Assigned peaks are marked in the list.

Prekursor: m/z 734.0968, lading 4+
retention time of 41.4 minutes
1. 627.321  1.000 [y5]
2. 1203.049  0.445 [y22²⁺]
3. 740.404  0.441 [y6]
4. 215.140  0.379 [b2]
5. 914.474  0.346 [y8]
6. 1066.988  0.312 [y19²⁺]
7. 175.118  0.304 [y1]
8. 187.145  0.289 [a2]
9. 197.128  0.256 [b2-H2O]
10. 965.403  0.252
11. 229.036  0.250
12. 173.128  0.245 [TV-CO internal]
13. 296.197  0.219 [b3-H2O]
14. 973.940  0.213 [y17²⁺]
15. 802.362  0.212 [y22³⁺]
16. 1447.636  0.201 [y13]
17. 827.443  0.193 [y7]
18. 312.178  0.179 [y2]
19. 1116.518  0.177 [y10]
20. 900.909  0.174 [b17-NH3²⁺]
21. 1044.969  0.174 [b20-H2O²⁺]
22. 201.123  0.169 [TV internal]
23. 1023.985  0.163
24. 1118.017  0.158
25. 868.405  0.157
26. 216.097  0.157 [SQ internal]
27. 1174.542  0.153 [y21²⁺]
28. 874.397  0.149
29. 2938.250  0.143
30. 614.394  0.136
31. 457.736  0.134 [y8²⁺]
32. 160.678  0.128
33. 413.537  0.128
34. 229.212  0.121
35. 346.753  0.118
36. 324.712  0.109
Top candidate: LTVSQGNTSVQQDKSDESDSSLSEVHR 0.99
Chemical formula: C117H193N37O51
Monoisotopic mass: 2932.3646 Da
Precursor mass error: -2.2 ppm
Matched intensity: 76%
Backbone bonds with an ion: 13 of 26
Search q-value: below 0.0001
Observed mass: 2932.358 Da

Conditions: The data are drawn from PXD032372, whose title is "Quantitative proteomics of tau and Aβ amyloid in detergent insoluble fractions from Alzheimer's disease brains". Organism(s): Homo sapiens. Enzyme: trypsin. Instrument: Orbitrap Eclipse; fragmentation: HCD.